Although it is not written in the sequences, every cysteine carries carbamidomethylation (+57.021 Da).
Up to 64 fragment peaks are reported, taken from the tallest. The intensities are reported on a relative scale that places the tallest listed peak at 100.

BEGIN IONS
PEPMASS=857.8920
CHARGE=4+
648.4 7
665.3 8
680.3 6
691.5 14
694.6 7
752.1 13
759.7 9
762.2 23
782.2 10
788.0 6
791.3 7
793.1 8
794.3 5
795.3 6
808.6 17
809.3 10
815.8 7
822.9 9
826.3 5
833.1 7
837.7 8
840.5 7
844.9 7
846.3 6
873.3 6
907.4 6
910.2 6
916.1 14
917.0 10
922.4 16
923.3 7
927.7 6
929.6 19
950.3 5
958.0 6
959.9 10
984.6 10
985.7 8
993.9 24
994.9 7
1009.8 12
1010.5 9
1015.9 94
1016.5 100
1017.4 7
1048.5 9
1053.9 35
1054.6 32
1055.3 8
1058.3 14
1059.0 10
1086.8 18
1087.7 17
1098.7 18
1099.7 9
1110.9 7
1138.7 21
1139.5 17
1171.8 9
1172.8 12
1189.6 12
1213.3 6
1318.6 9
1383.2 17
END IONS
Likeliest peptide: VAVNPAIEEETCEEELIDFVHCVDHCVSK [almost certain, 99%]
Mods: only the fixed ones
Elemental formula: C145H226N38O52S3
Precursor mass error: +0.5 ppm
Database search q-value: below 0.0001
Observed mass: 3427.539 Da
Labelled peaks: 752.1 y12²⁺, 808.6 y13²⁺, 929.6 y15²⁺, 993.9 y16²⁺, 1058.3 y17²⁺, 1138.7 y18²⁺, 759.7 y18³⁺, 922.4 y22³⁺, 959.9 y23³⁺, 1015.9 y25³⁺, 1053.9 y26³⁺, 665.3 b7, 907.4 b16²⁺, 1213.3 b21²⁺, 826.3 y7-H2O, 648.4 b7-NH3

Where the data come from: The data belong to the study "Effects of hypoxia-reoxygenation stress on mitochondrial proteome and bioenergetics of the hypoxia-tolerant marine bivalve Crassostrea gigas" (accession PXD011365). Sampled organism(s): Magallana gigas. The sample: material: gill mitochondria; extract: phosphoprotein-enriched mitochondrial proteins. Proteolysis: trypsin. The fragment scans are low resolution (about ±0.5 m/z).